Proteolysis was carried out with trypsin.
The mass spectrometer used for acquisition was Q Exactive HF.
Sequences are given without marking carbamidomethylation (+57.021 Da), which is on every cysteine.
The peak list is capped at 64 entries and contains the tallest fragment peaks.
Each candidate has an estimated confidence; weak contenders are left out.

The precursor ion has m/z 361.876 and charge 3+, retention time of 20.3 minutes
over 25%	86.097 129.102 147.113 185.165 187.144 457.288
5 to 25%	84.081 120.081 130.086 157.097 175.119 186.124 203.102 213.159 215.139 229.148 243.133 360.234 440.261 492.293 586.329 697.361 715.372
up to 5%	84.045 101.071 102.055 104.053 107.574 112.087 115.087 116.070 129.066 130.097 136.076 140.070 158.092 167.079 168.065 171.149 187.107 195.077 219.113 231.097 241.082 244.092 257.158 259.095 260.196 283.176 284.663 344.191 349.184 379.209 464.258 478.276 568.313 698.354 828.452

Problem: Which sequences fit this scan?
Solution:
* GVVIEEPGKR, almost certain, 99%

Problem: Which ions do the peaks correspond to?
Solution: 84.045 imm(E-H2O); 84.081 imm(K-NH3); 86.097 imm(L/I); 102.055 imm(E); 112.087 imm(R-NH3); 129.102 a2; 157.097 b2; 158.092 y1-NH3; 175.119 y1; 185.165 internal VI-CO; 186.124 internal GK; 213.159 internal VI; 215.139 internal IE-CO; 229.148 y4²⁺; 243.133 internal IE; 283.176 internal PGK; 284.663 y5-H2O²⁺; 349.184 y6-H2O²⁺; 360.234 y3; 440.261 y4-NH3; 457.288 y4; 568.313 y5-H2O; 586.329 y5; 697.361 y6-H2O; 715.372 y6; 828.452 y7

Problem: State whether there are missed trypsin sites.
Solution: Yes; the enzyme missed 1, after K9.

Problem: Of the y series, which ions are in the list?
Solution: y1, y3, y4, y5, y6 and y7.

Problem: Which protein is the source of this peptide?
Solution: Outer membrane protein OmpA (SAMN04488557_2731, A0A1I7NQ16, Hyphomicrobium facile), residues 274 to 283.

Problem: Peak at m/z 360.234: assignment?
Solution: The peak at m/z 360.234 is assigned to y3, which represents the last 3 residues (GKR), charge 1+.